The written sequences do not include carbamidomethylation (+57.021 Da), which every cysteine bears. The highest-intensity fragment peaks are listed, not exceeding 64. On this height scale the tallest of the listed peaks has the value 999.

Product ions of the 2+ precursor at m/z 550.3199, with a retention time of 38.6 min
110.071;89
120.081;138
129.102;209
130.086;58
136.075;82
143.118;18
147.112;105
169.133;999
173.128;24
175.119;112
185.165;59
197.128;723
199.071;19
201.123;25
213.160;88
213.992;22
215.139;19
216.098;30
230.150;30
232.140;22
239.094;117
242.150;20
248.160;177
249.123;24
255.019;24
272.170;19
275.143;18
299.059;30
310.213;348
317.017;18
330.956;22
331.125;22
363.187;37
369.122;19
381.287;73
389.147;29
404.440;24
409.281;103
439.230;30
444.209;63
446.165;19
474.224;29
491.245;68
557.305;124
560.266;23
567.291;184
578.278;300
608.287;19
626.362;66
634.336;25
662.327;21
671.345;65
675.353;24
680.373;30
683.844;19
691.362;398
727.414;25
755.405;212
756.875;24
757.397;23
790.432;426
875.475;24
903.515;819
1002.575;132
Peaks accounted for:
147.112 → y1 +K
248.160 → y2 +T
363.187 → y3 +N(deam)
491.245 → y4 +Q
578.278 → y5 +S
691.362 → y6 +L
790.432 → y7 +V
903.515 → y8 +L
1002.575 → y9 +V
197.128 → b2 +PV
310.213 → b3 +L
409.281 → b4 +V
129.102 → y1-H2O
130.086 → y1-NH3
230.150 → y2-H2O
474.224 → y4-NH3
560.266 → y5-H2O
169.133 → a2
381.287 → a4
173.128 → internal LS-CO
185.165 → internal VL-CO
201.123 → internal LS
213.160 → internal VL
216.098 → internal SQ
331.125 → internal SQN(deam)
444.209 → internal LSQN(deam)
Rank 1: PVLVLSQN(deam)TK
How sure: 0.98
Runners-up: none found
Molecular formula: C49H86N12O16; Calculated monoisotopic mass: 1098.6285 Da; Mass error: -2.9 ppm; Intensity explained: 75%; Backbone bonds with an ion: 9 of 9; Protein match: T-complex protein 1 subunit gamma (CCT3, P49368); Organism: Homo sapiens; Precursor neutral mass: 1098.625 Da; Stretches of unproven order: none

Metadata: The biological material was derived from Homo sapiens. Peptides were generated by digestion with trypsin. Peptides were fragmented with HCD.